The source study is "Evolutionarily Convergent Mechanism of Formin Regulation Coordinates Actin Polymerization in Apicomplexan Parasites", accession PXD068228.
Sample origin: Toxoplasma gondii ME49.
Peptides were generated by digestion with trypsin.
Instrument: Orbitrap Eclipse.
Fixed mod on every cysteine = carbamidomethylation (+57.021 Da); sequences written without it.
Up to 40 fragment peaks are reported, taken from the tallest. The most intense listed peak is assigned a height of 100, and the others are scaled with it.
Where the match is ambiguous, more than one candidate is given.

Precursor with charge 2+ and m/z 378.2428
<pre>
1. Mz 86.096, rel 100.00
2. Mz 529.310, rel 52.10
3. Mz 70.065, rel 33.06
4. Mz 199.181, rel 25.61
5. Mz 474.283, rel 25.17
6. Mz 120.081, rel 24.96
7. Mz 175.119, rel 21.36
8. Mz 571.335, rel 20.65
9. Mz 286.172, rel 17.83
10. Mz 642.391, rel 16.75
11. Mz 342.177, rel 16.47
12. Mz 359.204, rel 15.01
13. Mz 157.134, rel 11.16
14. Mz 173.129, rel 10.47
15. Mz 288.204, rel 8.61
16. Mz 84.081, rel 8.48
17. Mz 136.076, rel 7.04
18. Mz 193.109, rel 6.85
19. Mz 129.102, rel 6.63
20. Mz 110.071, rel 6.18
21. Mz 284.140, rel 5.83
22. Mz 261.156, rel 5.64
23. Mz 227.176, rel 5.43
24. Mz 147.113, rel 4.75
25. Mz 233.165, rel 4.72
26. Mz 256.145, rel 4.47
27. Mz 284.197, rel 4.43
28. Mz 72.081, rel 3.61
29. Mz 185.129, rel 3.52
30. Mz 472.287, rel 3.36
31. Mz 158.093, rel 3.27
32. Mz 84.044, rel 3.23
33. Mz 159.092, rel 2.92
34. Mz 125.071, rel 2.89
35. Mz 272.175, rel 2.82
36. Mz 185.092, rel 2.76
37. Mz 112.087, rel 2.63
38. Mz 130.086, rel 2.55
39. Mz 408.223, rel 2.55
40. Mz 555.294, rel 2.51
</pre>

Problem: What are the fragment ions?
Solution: 175.119: y1 | 359.204: y3 | 472.287: y4 | 529.310: y5 | 642.391: y6 | 227.176: b2 | 284.197: b3 | 158.093: y1-17 | 342.177: y3-17 | 199.181: a2 | 185.092: int. PS | 70.065: imm P | 86.096: imm L/I | 112.087: imm R-17

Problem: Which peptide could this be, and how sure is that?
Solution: LLGLPSR, probability 0.98